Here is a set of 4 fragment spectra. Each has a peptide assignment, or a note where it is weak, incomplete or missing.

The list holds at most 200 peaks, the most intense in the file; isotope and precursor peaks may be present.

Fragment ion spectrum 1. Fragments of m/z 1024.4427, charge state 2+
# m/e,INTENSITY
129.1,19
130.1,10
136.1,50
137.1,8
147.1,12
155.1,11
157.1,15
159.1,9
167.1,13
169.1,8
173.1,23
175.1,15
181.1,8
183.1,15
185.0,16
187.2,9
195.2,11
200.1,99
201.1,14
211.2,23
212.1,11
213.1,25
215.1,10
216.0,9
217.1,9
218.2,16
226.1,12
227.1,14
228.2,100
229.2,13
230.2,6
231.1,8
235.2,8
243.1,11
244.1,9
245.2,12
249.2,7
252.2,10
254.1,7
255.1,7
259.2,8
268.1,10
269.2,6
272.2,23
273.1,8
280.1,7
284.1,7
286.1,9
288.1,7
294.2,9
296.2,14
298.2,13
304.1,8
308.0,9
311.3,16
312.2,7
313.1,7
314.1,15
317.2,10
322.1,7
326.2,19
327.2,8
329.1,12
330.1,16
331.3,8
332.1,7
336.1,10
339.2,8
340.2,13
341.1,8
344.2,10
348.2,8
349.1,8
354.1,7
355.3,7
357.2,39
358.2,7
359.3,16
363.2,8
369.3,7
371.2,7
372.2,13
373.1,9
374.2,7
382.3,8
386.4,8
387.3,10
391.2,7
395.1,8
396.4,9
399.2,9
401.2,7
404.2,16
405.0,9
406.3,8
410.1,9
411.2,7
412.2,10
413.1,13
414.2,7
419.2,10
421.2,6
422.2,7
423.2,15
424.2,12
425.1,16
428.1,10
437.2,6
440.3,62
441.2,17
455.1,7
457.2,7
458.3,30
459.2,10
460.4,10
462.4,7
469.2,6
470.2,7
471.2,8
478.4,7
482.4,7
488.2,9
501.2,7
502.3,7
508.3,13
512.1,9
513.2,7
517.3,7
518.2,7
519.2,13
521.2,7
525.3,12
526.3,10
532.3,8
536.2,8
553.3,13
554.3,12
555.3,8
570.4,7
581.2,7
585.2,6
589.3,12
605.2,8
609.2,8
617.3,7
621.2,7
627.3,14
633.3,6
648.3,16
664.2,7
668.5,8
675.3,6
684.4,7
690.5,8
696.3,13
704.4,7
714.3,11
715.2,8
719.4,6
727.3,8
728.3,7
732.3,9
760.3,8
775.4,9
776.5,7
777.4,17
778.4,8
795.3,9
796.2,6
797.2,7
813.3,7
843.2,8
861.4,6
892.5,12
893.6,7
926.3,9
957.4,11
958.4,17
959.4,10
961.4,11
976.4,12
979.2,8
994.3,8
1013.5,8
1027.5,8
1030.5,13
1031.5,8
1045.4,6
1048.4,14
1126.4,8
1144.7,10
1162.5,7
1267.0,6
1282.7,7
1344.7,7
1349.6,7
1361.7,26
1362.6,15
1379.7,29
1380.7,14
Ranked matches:
#1 NLETLPSFSS(+79.97)DEEDSVAK: possible
#2 NLETLPSFS(+79.97)SDEEDSVAK: unlikely
#3 NLETLPS(+79.97)FSSDEEDSVAK: unlikely
Same sequence; the site is what is uncertain.
Taxon: Mus musculus
Peak annotations (best match): 147.1 y1 | 218.2 y2 | 317.2 y3 | 404.2 y4 | 519.2 y5 | 648.3 y6 | 777.4 y7 | 892.5 y8 | 228.2 b2 | 357.2 b3 | 458.3 b4 | 668.5 b6 | 129.1 y1-18 | 387.3 y4-17 | 961.4 y9-98 | 1048.4 y10-98 | 1282.7 y12-98 | 1379.7 y13-98 | 211.2 b2-17 | 339.2 b3-18 | 340.2 b3-17 | 440.3 b4-18 | 553.3 b5-18 | 200.1 a2 | 727.3 a7 | 358.2 b3 isotope | 459.2 b4 isotope | 778.4 y7 isotope | 893.6 y8 isotope

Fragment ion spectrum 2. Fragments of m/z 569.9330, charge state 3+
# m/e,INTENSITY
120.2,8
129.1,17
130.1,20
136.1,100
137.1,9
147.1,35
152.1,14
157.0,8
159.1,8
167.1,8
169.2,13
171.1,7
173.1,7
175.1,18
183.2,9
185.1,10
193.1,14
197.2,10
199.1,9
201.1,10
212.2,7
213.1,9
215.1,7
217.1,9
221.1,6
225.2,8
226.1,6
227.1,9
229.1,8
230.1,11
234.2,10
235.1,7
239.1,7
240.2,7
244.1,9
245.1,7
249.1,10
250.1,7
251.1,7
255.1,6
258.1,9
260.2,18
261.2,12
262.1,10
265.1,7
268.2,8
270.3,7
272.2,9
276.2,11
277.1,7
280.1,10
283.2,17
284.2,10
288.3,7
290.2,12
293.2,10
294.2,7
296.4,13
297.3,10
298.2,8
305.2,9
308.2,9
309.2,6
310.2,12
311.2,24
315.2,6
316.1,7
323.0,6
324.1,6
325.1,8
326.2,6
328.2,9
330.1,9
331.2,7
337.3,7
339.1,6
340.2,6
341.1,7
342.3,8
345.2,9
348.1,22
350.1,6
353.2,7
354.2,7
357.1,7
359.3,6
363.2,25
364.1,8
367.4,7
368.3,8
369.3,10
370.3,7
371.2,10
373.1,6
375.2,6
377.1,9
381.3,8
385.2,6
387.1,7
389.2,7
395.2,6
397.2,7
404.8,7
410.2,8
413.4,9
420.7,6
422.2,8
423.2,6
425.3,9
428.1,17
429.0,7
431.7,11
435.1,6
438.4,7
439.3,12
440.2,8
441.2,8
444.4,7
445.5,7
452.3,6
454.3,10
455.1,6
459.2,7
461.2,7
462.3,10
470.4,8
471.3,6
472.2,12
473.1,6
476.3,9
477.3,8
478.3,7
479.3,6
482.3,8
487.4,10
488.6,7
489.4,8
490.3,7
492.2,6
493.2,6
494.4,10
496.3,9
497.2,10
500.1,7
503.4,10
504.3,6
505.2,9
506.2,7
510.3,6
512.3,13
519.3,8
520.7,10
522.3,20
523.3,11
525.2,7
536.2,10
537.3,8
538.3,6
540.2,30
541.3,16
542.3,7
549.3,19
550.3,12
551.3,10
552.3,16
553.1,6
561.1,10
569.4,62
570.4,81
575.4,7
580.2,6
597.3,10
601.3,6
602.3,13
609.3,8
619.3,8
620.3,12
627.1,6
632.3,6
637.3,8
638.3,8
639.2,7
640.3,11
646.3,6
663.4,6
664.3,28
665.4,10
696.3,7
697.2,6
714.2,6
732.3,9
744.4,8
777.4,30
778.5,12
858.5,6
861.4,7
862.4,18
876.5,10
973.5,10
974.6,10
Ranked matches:
#1 SPTGNT(+79.97)PPVIDSVSEK: possible
#2 SPT(+79.97)GNTPPVIDSVSEK: unlikely
#3 S(+79.97)PTGNTPPVIDSVSEK: unlikely
Same sequence; the site is what is uncertain.
Taxon: Mus musculus
Peak annotations (best match): 147.1 y1 | 276.2 y2 | 363.2 y3 | 462.3 y4 | 549.3 y5 | 664.3 y6 | 777.4 y7 | 876.5 y8 | 973.5 y9 | 487.4 y9(2+) | 185.1 b2 | 638.3 b6 | 129.1 y1-18 | 130.1 y1-17 | 345.2 y3-18 | 325.1 b4-18 | 540.2 b6-98 | 637.3 b7-98 | 364.1 y3 isotope | 665.4 y6 isotope | 778.5 y7 isotope

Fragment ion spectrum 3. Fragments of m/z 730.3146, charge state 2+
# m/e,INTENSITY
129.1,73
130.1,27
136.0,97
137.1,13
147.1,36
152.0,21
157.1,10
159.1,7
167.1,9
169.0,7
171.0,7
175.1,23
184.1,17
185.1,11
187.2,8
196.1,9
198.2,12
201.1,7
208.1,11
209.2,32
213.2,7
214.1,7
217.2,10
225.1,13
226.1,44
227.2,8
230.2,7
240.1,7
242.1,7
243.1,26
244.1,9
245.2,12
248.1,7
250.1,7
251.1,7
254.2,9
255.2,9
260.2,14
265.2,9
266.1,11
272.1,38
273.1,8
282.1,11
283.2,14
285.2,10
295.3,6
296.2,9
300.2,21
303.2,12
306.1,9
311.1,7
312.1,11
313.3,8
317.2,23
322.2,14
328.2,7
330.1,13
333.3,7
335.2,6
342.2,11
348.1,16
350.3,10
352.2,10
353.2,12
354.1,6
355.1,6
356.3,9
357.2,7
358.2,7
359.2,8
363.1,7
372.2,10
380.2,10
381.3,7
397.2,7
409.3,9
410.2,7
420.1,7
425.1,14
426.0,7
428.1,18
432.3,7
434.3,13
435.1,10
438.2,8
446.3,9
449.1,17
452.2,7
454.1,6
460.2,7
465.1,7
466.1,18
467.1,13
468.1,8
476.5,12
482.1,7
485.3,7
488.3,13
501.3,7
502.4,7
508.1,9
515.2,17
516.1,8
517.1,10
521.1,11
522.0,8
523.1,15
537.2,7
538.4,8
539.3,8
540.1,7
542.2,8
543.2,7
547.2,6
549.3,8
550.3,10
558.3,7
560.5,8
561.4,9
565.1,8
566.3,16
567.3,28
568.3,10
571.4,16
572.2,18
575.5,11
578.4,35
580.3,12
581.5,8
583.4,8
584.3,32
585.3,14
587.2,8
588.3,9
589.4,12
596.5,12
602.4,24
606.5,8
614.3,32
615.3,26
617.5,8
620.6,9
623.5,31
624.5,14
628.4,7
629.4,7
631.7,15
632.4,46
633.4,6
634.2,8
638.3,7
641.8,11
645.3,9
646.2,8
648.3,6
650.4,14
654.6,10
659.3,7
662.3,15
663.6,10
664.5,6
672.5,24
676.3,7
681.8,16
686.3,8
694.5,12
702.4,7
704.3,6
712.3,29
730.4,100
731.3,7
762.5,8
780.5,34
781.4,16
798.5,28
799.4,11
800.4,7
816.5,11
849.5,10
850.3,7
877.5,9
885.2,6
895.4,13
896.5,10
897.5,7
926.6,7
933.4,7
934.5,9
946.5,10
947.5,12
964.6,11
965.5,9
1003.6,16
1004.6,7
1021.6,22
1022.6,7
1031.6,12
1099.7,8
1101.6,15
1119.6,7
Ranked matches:
#1 NKGPS(+79.97)PVSS(+79.97)EGIK: likely
#2 NKGPS(+79.97)PVS(+79.97)SEGIK: unlikely
Same sequence; the site is what is uncertain.
Taxon: Mus musculus
Peak annotations (best match): 147.1 y1 | 260.2 y2 | 317.2 y3 | 446.3 y4 | 243.1 b2 | 300.2 b3 | 397.2 b4 | 129.1 y1-18 | 515.2 y5-98 | 602.4 y6-98 | 798.5 y8-98 | 1119.6 y11-98 | 225.1 b2-18 | 226.1 b2-17 | 283.2 b3-17 | 380.2 b4-17 | 547.2 b5-17 | 662.3 b7-98 | 272.1 a3 | 516.1 y5-98 isotope

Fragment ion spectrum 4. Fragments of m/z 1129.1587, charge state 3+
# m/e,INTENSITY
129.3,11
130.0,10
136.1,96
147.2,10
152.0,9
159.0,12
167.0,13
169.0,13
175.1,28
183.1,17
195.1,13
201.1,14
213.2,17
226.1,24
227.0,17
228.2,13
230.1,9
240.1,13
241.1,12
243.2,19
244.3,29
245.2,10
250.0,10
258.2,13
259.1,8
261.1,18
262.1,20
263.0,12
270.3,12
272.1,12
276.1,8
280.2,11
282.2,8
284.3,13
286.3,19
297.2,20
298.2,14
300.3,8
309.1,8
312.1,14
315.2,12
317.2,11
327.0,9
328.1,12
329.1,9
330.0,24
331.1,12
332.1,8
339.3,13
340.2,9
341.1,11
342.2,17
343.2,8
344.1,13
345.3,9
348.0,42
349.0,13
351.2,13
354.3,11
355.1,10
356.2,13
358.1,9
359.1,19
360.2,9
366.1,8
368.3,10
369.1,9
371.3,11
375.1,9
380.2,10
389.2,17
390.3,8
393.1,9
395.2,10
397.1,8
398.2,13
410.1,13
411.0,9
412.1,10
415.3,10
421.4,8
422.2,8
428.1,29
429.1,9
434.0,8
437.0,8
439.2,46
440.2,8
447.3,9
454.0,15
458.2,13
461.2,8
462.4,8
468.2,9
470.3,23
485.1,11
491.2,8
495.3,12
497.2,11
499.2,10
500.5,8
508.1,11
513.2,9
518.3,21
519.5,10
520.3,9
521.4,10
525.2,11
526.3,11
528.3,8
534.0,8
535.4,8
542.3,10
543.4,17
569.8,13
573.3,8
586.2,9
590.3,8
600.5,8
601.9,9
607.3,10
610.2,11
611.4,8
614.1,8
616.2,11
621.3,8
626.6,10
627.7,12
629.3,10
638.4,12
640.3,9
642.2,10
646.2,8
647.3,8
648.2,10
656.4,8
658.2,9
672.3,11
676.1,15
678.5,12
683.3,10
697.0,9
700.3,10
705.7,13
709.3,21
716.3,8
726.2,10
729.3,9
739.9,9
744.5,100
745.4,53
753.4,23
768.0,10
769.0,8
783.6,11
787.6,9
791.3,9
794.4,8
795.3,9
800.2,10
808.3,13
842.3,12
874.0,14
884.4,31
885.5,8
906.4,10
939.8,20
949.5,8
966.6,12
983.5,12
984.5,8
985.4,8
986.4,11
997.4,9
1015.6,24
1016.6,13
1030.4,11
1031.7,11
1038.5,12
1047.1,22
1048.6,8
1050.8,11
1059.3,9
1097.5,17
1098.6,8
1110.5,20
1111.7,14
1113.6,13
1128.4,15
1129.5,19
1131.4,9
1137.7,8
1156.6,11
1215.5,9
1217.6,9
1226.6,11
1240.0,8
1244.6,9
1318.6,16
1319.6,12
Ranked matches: unassigned

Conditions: Species of origin: Mus musculus. Instrument: Orbitrap Fusion Lumos. Fragment masses are of low resolution, good to about 0.5 m/z.